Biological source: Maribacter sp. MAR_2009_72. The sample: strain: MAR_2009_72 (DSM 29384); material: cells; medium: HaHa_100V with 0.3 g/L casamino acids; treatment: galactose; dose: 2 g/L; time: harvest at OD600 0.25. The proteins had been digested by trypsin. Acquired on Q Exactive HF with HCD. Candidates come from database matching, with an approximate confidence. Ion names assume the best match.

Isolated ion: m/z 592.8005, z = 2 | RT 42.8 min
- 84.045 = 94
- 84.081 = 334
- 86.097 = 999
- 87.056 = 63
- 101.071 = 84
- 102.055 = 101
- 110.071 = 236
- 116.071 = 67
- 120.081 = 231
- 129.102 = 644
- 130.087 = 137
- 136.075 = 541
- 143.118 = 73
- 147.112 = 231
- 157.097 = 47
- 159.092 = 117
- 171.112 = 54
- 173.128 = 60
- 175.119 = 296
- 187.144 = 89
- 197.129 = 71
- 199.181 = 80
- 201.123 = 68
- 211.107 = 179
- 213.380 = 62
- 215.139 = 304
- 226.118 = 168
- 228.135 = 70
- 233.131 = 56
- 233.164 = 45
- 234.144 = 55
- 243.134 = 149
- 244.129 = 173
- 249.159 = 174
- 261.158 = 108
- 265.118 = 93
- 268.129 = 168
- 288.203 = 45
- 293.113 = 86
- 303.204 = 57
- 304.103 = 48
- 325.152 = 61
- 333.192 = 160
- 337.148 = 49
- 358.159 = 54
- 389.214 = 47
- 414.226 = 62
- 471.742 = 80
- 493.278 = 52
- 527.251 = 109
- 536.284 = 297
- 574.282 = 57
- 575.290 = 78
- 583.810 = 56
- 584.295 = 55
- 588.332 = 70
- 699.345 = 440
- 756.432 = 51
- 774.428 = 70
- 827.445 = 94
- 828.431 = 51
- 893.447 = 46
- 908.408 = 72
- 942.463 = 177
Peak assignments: 84.045 immonium E-H2O; 84.081 immonium K-NH3; 86.097 immonium L/I; 102.055 immonium E; 120.081 immonium F; 136.075 immonium Y; 175.119 y1; 215.139 a2; 243.134 b2; 244.129 internal DK; 358.159 b3; 389.214 y3; 414.226 y6²⁺; 471.742 y7²⁺; 527.251 y8-H2O²⁺; 536.284 y4; 584.295 p-NH3²⁺; 699.345 y5; 827.445 y6; 942.463 y7
Putative IDs:
1) LEDKYFVDR | 99%
Mods: none; Theoretical neutral mass: 1183.5873 Da; Precursor error: -0.8 ppm; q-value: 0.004; Protein match: Citrate synthase (V1I91_00710, A0ABU7INM9); Precursor neutral mass: 1183.586 Da